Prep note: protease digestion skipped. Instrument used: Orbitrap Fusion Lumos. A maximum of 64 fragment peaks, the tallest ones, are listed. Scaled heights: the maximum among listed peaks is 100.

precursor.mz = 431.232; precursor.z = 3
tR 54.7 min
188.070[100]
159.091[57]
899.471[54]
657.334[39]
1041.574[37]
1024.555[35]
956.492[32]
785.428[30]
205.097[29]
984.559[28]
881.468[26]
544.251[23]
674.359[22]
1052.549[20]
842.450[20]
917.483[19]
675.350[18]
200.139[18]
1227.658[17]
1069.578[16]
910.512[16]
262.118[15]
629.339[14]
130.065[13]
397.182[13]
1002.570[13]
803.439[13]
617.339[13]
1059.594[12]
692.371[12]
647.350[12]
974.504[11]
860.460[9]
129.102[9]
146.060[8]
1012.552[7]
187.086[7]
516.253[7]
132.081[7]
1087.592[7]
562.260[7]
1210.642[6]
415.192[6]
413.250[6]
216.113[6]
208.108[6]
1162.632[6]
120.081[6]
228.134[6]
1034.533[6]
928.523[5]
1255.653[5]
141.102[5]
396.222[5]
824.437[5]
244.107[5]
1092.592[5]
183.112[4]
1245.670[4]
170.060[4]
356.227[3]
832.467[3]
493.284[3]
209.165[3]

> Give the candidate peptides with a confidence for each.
{"EERFLKNIGW": "99%"}

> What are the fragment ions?
120.081	imm. F
159.091	imm. W
187.086	y(1)-H2O+
205.097	y(1)+
244.107	y(2)-H2O+
262.118	y(2)+
356.227	int LKN
397.182	b(3)-H2O+
413.250	int KNIG
415.192	b(3)+
544.251	b(4)-H2O+
562.260	b(4)+
617.339	y(5)+
647.350	a(5)+
657.334	b(5)-H2O+
675.350	b(5)+
785.428	b(6)-H2O+
803.439	b(6)+
860.460	y(7)-NH3+
899.471	b(7)-H2O+
917.483	b(7)+
1012.552	b(8)-H2O+
1059.594	a(9)+
1069.578	b(9)-H2O+
1087.592	b(9)+
1162.632	y(9)+